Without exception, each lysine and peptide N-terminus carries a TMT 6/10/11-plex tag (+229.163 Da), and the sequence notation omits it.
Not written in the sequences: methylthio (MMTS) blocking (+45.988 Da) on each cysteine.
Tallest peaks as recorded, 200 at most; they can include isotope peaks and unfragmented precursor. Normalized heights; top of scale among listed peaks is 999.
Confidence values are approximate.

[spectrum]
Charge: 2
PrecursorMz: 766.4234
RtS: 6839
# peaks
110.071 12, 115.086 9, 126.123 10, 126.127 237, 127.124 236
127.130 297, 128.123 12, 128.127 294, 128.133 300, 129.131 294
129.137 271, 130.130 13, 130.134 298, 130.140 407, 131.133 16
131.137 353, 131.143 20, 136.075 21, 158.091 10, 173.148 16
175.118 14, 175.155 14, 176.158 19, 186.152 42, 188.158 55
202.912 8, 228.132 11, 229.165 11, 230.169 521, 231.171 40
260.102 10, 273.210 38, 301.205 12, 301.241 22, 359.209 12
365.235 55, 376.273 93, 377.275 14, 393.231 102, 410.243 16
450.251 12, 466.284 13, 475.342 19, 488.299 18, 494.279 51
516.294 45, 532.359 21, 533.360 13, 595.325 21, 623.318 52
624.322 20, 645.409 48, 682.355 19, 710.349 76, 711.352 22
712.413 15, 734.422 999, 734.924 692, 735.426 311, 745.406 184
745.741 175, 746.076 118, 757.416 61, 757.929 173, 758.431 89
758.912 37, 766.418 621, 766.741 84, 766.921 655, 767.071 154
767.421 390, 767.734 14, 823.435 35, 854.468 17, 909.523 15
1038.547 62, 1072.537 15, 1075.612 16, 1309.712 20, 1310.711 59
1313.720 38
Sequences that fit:
1. YTESISM(ox)VK: firm
Modified residues: oxidation on M7
Formula: C62[13C]8H116N12[15N]2O21S
Calculated monoisotopic mass: 1530.8369 Da
Precursor error: -3.1 ppm
Matched intensity: 83%
Backbone bonds with an ion: 7 of 8
Precursor neutral mass: 1530.832 Da
Interpreted peaks: reporter at 126.123, reporter at 126.127, reporter at 127.124, reporter at 127.130, reporter at 128.123, reporter at 128.127, reporter at 128.133, reporter at 129.131, reporter at 129.137, reporter at 130.130, reporter at 130.134, reporter at 130.140, reporter at 131.133, reporter at 131.137, reporter at 131.143, Imm-Y at 136.075, whole tag at 230.169, whole tag M+1 at 231.171, a1 at 365.235, y1 at 376.273, y1 M+1 at 377.275, b1 at 393.231, a2 at 466.284, y2 at 475.342, b2 at 494.279, a3 at 595.325, b3 at 623.318, b3 M+1 at 624.322, y4-CH4SO at 645.409, a4 at 682.355, b4 at 710.349, b4 M+1 at 711.352, precursor-CH4SO 2+ at 734.422, precursor-CH4SO 2+ M+1 at 734.924, precursor-CH4SO 2+ M+2 at 735.426, precursor-H2O 2+ at 757.416, precursor 2+ at 766.418, precursor 2+ M+1 at 766.921, precursor 2+ M+2 at 767.421, b5 at 823.435, y6 at 909.523, y8-CH4SO at 1075.612

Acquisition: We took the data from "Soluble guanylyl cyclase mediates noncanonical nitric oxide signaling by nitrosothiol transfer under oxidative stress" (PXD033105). Species in the dataset: Mus musculus and Rattus norvegicus. Enzymatic digestion was performed using trypsin. Instrument used: Q Exactive HF.